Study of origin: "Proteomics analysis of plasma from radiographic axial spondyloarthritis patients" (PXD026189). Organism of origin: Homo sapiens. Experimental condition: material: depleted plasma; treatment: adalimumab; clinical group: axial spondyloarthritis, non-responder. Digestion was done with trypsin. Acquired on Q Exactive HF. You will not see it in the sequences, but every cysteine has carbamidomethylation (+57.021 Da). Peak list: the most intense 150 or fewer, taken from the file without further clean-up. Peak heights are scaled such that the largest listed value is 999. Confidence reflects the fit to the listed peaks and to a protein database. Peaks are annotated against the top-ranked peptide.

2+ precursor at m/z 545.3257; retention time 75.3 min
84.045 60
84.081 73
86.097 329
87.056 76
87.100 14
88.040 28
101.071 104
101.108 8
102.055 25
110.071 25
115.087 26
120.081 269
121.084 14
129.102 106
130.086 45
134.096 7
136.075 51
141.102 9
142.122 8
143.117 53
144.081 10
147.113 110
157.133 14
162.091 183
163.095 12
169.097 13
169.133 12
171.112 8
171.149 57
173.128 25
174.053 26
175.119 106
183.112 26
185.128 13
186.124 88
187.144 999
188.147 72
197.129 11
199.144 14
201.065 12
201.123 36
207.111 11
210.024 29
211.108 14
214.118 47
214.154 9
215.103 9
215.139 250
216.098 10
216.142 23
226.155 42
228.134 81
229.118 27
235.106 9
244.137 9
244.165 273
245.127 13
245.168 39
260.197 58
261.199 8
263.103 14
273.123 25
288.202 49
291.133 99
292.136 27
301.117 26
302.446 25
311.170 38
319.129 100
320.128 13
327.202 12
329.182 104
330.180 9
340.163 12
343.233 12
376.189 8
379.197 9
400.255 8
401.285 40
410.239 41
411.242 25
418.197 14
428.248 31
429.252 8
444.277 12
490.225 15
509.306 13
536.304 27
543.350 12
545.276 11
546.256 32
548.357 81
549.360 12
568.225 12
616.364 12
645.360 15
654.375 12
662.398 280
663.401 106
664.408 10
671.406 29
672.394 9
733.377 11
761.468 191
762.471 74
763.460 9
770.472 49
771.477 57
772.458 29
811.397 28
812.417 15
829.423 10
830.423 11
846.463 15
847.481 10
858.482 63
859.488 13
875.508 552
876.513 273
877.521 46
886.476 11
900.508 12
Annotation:
ion	m/z
Imm-L/I	86.097
Imm-N	87.056
Imm-L/I M+1	87.100
Imm-F	120.081
Imm-F M+1	121.084
y1+	175.119
internal NV-CO	186.124
a2+	187.144
a2+ M+1	188.147
b2-H2O+	197.129
internal NV	214.118
b2+	215.139
b2+ M+1	216.142
internal LN	228.134
y2+	288.202
b3-H2O+	311.170
internal LNV	327.202
b3+	329.182
a4+	400.255
y3+	401.285
b4-H2O+	410.239
b4+	428.248
b4+ M+1	429.252
y4+	548.357
y4+ M+1	549.360
y5+	662.398
y5+ M+1	663.401
y5+ M+2	664.408
y6+	761.468
y6+ M+1	762.471
y7-NH3+	858.482
y7-NH3+ M+1	859.488
y7+	875.508
y7+ M+1	876.513
y7+ M+2	877.521
Best candidate: TLNVNFLLR
Confidence: 0.99
Calculated mass: 1088.6342 Da
Cleavages seen: 7 of 8
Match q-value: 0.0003
Peptide ends: one end was not made by the enzyme
Order not fixed by the main ion series: T1-L2